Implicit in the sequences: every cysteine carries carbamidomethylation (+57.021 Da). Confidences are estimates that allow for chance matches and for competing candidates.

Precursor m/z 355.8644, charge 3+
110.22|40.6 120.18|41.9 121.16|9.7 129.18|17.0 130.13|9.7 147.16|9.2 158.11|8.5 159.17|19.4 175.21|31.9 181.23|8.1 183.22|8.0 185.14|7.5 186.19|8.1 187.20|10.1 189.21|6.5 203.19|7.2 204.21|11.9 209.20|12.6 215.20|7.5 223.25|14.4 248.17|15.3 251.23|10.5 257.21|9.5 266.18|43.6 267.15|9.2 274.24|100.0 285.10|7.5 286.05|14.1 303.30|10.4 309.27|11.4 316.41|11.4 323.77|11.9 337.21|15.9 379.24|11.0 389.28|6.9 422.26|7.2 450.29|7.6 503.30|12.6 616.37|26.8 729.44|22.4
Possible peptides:
* AGAHIINDVR	confident, 98%
Chemical formula: C45H76N16O14
Monoisotopic mass: 1064.5727 Da
Backbone bonds with an ion: 7 of 9
Identified fragments: 110.22 imm(H) | 129.18 b2+ | 158.11 y1-NH3+ | 175.21 y1+ | 257.21 y2-NH3+ | 274.24 y2+ | 337.21 b4+ | 389.28 y3+ | 422.26 a5+ | 450.29 b5+ | 503.30 y4+ | 616.37 y5+ | 729.44 y6+

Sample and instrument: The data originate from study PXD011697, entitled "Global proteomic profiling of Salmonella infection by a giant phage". Species of origin: Salmonella phage SPN3US. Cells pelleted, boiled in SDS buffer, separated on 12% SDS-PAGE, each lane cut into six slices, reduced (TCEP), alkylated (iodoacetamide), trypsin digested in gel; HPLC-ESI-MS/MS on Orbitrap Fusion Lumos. Sample conditions: material: cells; medium: M9CA medium with glucose. For digestion, trypsin was used. Mass spectrometer used: Orbitrap Fusion Lumos. Fragment tolerance: 0.5 m/z.